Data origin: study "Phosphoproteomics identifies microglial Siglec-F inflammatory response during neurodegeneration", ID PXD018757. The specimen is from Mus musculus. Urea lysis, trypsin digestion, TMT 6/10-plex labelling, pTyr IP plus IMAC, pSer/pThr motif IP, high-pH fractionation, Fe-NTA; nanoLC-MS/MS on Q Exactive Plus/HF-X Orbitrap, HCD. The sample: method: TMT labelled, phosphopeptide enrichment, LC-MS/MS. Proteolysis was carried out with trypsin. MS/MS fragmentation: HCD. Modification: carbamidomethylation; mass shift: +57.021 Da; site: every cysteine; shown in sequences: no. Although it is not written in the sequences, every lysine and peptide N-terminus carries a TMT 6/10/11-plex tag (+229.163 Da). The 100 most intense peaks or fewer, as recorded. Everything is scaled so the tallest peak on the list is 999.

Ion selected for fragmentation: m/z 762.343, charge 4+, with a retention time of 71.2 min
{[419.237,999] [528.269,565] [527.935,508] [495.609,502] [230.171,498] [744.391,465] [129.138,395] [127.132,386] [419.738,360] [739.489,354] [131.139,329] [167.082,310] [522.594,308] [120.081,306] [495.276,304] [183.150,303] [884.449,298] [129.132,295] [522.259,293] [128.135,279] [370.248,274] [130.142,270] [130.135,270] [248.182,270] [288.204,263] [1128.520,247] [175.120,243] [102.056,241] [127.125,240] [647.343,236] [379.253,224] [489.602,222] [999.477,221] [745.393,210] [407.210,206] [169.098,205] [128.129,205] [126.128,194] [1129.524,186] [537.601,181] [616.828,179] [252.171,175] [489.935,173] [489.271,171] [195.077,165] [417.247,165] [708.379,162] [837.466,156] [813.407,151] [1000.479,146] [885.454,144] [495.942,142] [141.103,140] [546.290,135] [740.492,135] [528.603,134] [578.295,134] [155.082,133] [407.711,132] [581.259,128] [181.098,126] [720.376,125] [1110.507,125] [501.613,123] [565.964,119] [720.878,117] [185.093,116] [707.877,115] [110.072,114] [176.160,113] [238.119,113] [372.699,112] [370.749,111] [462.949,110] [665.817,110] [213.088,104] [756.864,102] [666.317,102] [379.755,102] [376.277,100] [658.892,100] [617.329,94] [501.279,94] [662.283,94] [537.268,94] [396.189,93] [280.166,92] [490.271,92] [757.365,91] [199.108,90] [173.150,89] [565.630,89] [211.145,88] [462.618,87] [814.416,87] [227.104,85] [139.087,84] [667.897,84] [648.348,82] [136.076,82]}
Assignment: S[Phospho]KT[Phospho]PPSNLS[Phospho]PIEDAS[Phospho]PTEELR
Conf.: uncertain
Other contenders: S[Phospho]KTPPS[Phospho]NLS[Phospho]PIEDAS[Phospho]PTEELR (outside chance); SKT[Phospho]PPS[Phospho]NLS[Phospho]PIEDAS[Phospho]PTEELR (outside chance)
The doubt is over which residue is modified.
Taxon: Mus musculus | Observed mass: 3045.343 Da
Annotated peaks under the best match: y1 +R at 175.120 | y2 +L at 288.204 | y3 +E at 417.247 | y4 +E at 546.290 | y5 +T at 647.343 | y6 +P at 744.391 | y6^2 at 372.699 | b7^2 at 665.817 | y7-H3PO4 at 813.407 | y7-H3PO4^2 at 407.210 | y8-H3PO4 at 884.449 | y9-H3PO4 at 999.477 | y10-H3PO4 at 1128.520 | b3-H3PO4 at 837.466 | b3-H3PO4^2 at 419.237 | b7-H3PO4^2 at 616.828 | b9-H3PO4^2 at 756.864 | int PPSN at 396.189 | immonium E at 102.056 | intact tag at 230.171 | tag reporter at 126.128 | tag reporter at 127.125 | tag reporter at 127.132 | tag reporter at 128.129 | tag reporter at 128.135 | tag reporter at 129.132 | tag reporter at 129.138 | tag reporter at 130.135 | tag reporter at 130.142 | tag reporter at 131.139 | y7-H3PO4^2+i at 407.711 | b3-H3PO4^2+i at 419.738 | b7-H3PO4^2+i at 617.329 | y5+i at 648.348 | b7^2+i at 666.317 | y6+i at 745.393 | b9-H3PO4^2+i at 757.365 | y7-H3PO4+i at 814.416 | y8-H3PO4+i at 885.454 | y9-H3PO4+i at 1000.479 | y10-H3PO4+i at 1129.524